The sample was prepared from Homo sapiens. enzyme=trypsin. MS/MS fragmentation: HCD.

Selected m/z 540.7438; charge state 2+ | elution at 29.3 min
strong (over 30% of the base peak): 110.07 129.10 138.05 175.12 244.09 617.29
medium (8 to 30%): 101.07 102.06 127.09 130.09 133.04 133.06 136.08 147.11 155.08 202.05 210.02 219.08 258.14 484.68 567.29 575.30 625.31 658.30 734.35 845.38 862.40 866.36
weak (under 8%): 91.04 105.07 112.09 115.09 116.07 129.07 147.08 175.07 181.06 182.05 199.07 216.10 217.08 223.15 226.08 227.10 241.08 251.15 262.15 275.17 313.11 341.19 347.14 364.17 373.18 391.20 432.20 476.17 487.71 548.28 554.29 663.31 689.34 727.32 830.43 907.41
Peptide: AM[Oxidation]QADC[Carbamidomethyl]LQK [confident, 99%]
Modifications: oxidation on M2 and carbamidomethylation on C6
Molecular formula: C42H73N13O16S2
Monoisotopic mass: 1079.4740 Da
Share of listed intensity explained: 33%
Bond coverage: 6 of 8
From protein: MHC class I polypeptide-related sequence B (MICB, Q29980)
Species: Homo sapiens
Observed mass: 1079.473 Da
Stretches of unproven order: A1-M2, C6-L7
Ion assignments: [(101.07, "imm(Q)"), (129.10, "y(1)-H2O"), (130.09, "y(1)-NH3"), (133.04, "imm(C(cam))"), (147.11, "y(1)"), (155.08, "b(2)-CH4SO"), (219.08, "b(2)"), (258.14, "y(2)-NH3"), (275.17, "y(2)"), (347.14, "b(3)"), (548.28, "y(4)"), (663.31, "y(5)"), (734.35, "y(6)"), (845.38, "y(7)-NH3"), (862.40, "y(7)")]